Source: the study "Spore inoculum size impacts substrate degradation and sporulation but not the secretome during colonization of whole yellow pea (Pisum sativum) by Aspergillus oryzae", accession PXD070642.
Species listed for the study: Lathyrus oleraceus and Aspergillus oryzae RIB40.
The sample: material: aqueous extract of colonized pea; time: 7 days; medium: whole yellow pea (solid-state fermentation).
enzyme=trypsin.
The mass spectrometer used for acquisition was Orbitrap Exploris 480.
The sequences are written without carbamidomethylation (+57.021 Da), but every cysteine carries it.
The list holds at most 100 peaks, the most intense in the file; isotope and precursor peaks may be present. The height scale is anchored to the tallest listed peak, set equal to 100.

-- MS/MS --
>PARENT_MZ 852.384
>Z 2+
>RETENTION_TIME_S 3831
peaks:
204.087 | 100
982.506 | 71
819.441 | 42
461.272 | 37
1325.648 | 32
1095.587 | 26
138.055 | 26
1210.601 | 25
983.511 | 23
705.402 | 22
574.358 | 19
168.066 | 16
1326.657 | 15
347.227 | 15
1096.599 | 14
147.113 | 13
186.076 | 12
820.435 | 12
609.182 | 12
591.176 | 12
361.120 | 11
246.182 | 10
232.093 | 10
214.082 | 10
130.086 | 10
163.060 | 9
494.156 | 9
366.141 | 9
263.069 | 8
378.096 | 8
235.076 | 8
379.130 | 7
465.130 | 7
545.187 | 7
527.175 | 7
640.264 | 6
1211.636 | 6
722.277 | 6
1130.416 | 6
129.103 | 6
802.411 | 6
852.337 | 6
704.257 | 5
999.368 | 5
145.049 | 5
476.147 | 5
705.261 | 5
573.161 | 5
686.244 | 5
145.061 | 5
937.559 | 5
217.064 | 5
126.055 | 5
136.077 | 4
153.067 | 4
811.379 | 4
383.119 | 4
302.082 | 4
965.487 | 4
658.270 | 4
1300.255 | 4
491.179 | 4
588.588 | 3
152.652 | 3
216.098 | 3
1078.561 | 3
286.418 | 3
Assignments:
m/z 147.11: y1 +K
m/z 246.18: y2 +V
m/z 347.23: y3 +T
m/z 461.27: y4 +N
m/z 574.36: y5 +I
m/z 705.40: y6 +M
m/z 819.44: y7 +N
m/z 982.51: y8 +Y
m/z 1095.59: y9 +L
m/z 1325.65: y11 +DD
m/z 145.06: b2 +SG
m/z 232.09: b3 +S
m/z 379.13: b4 +M[+15.9949]
m/z 494.16: b5 +D
m/z 609.18: b6 +D
m/z 722.28: b7 +L
m/z 999.37: b9 +YN
m/z 1130.42: b10 +M
m/z 129.10: y1-H2O
m/z 130.09: y1-NH3
m/z 802.41: y7-NH3
m/z 965.49: y8-NH3
m/z 1078.56: y9-NH3
m/z 214.08: b3-H2O
m/z 361.12: b4-H2O
m/z 476.15: b5-H2O
m/z 545.19: b6-CH4SO
m/z 591.18: b6-H2O
m/z 658.27: b7-CH4SO
m/z 704.26: b7-H2O
m/z 216.10: int NT
m/z 217.06: int SM[+15.9949]-H2O
m/z 235.08: int SM[+15.9949]
m/z 263.07: int M[+15.9949]D
m/z 378.10: int M[+15.9949]DD
m/z 465.13: int SM[+15.9949]DD
m/z 491.18: int M[+15.9949]DDL
m/z 136.08: immonium Y
m/z 705.26: b7-H2O+i
m/z 983.51: y8+i
m/z 1096.60: y9+i
m/z 1326.66: y11+i
What it could be:
- SGSM[+15.9949]DDLYNMINTVK: almost certain
Modifications: oxidation on M4; Molecular formula: C70H114N18O27S2; Intensity explained: 65%; Bond coverage: 13 of 14; Measured neutral mass: 1702.753 Da; Stretches of unproven order: S1-G2